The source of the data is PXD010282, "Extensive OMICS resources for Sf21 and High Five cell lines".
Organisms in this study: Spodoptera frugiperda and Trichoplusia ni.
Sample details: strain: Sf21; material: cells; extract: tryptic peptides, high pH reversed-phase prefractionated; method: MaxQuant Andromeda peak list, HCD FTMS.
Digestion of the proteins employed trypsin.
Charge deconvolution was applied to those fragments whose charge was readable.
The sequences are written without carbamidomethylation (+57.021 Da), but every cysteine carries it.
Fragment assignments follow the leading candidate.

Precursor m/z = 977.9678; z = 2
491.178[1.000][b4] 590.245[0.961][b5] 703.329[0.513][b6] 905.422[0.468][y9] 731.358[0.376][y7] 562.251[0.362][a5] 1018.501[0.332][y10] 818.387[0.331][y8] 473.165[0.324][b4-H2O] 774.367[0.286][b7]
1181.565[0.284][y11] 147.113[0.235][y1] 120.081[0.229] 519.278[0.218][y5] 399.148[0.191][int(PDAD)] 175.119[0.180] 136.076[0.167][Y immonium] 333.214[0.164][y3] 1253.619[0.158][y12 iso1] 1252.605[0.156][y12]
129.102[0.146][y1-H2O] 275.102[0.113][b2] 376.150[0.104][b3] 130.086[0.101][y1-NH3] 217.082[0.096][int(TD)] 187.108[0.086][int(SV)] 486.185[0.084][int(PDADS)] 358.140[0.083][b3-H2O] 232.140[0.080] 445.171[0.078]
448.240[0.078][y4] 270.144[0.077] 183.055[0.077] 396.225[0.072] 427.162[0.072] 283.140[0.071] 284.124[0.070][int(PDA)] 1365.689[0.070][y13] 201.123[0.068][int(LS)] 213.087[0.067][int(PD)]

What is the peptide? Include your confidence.
(-17.03)-QYTDVLAYLSSPDADSVK
ID confidence: 0.99
Next best: none found

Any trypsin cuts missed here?
It has none.

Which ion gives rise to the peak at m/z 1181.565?
Identity of m/z 1181.565: y11 - the last 11 residues (YLSSPDADSVK), charge 1+.